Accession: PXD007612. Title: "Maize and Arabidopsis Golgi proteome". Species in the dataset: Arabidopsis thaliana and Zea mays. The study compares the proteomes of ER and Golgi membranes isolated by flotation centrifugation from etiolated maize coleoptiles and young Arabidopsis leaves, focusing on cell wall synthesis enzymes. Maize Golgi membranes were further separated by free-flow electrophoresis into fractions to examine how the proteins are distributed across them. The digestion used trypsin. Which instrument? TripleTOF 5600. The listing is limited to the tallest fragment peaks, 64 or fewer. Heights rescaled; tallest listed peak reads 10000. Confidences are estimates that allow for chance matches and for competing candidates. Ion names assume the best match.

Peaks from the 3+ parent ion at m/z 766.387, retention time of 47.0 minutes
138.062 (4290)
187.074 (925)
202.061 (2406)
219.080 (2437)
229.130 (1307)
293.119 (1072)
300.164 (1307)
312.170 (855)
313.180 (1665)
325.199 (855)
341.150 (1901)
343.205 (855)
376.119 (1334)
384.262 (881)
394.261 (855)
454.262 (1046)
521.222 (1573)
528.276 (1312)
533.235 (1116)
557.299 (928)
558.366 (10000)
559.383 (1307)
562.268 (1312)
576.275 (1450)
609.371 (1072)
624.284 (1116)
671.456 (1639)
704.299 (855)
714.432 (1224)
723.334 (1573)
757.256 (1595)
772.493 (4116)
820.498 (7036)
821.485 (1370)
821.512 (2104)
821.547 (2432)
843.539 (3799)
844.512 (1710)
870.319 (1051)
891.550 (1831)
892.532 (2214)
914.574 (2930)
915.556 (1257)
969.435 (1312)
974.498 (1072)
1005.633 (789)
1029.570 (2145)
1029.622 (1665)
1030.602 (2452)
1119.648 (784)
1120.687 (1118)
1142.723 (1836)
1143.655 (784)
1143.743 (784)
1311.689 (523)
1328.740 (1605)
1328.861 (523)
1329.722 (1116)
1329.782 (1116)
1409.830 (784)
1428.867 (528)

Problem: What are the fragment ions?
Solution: [(558.366, "y5"), (671.456, "y6 +I"), (772.493, "y7 +T"), (843.539, "y8 +A"), (914.574, "y9 +A"), (1029.570, "y10 +D"), (1142.723, "y11 +I"), (1328.740, "y13 +GE"), (714.432, "y14²⁺ +V"), (974.498, "y18²⁺"), (219.080, "b2 +AM(+15.99)"), (757.256, "b6"), (870.319, "b7 +L"), (969.435, "b8 +V"), (1311.689, "y13-NH3"), (1409.830, "y14-H2O"), (376.119, "internal MDE"), (521.222, "internal DEYL"), (1143.743, "y11 M+1"), (1329.722, "y13 M+1")]

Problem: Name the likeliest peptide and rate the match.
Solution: AM(+15.99)MDEYLVGEIDAATIPSKVK
Conf.: 90%
Other contenders: AMM(+15.99)DEYLVGEIDAATIPSKVK - 5%

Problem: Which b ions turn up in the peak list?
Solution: b2, b6, b7 and b8.

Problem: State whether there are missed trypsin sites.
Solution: The peptide has 1, after K19.

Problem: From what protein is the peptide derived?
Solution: Cytochrome b5 (LOC100216924, B4FKH7, Zea mays), residues 69 to 89.

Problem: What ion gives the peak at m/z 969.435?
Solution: m/z 969.435 corresponds to b8, i.e. the first 8 residues (AMMDEYLV), charge 1+.